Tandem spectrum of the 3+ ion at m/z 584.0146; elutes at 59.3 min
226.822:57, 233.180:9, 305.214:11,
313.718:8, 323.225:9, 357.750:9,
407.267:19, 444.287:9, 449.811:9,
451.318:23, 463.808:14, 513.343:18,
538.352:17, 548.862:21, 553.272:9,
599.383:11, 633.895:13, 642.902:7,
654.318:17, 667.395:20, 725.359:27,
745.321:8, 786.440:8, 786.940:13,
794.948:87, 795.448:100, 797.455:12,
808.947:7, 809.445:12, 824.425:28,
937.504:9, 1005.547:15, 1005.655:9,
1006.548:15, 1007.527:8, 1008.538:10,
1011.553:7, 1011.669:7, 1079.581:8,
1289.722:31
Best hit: [TMTpro]-RPIAAIVATSYQR - very strong, 99%
Monoisotopic mass: 1749.0222 Da; Precursor error: -0.1 ppm; Backbone bonds with an ion: 9 of 12; Neutral mass: 1749.022 Da
Fragment ions: 305.214 whole tag; 407.267 b5++; 463.808 b6++; 513.343 b7++; 548.862 b8++; 553.272 y4+; 599.383 b9++; 633.895 b10-H2O++; 642.902 b10++; 654.318 y5+; 725.359 y6+; 824.425 y7+; 937.504 y8+; 1008.538 y9+; 1079.581 y10+; 1289.722 y12+

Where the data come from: Proteins were cut into peptides with trypsin. Run on Orbitrap Fusion Lumos.